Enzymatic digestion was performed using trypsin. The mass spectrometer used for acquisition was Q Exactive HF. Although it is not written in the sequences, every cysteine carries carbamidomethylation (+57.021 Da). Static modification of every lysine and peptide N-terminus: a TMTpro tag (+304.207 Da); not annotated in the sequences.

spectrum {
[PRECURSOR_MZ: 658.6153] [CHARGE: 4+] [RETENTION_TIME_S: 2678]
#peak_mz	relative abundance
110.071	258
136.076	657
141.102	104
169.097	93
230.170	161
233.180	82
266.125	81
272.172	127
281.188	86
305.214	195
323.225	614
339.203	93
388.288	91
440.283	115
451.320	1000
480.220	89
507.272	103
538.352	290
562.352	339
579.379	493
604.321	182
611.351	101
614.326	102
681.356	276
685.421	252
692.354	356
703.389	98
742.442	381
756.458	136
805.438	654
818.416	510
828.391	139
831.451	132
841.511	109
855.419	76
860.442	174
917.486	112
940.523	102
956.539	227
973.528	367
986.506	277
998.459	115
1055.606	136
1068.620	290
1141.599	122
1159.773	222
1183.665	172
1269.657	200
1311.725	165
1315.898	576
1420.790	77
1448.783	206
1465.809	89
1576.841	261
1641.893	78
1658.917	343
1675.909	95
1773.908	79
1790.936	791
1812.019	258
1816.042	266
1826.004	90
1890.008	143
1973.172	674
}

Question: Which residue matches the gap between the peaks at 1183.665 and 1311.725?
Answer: Peak-to-peak difference 128.060; matches glutamine (Q), residue mass 128.059.

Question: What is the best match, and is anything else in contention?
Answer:
1. LGQSDPAPLQHQVDVYQK - 99%

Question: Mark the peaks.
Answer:
m/z 110.07: imm(H)
m/z 136.08: imm(Y)
m/z 141.10: internal PA-CO
m/z 169.10: internal PA
m/z 266.13: internal QH
m/z 305.21: cleaved tag
m/z 339.20: internal PLQ
m/z 451.32: y1
m/z 480.22: internal HQVD
m/z 562.35: y2-NH3
m/z 579.38: y2
m/z 604.32: internal PLQHQ
m/z 703.39: internal PLQHQV
m/z 742.44: y3
m/z 805.44: b5
m/z 841.51: y4
m/z 956.54: y5
m/z 973.53: b7
m/z 1055.61: y6
m/z 1183.67: b9
m/z 1311.73: b10
m/z 1420.79: a11
m/z 1448.78: b11
m/z 1576.84: b12
m/z 1641.89: y11-NH3
m/z 1658.92: y11
m/z 1675.91: b13
m/z 1773.91: b14-NH3
m/z 1790.94: b14
m/z 1890.01: b15

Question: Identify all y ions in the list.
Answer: y1, y2, y3, y4, y5, y6 and y11.

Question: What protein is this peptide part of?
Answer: Transketolase (Tkt, P50137), residues 187 to 204.

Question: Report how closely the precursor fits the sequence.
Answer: The computed m/z is 658.6151; the error is therefore +0.3 ppm.

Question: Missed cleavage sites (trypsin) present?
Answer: No missed cleavages.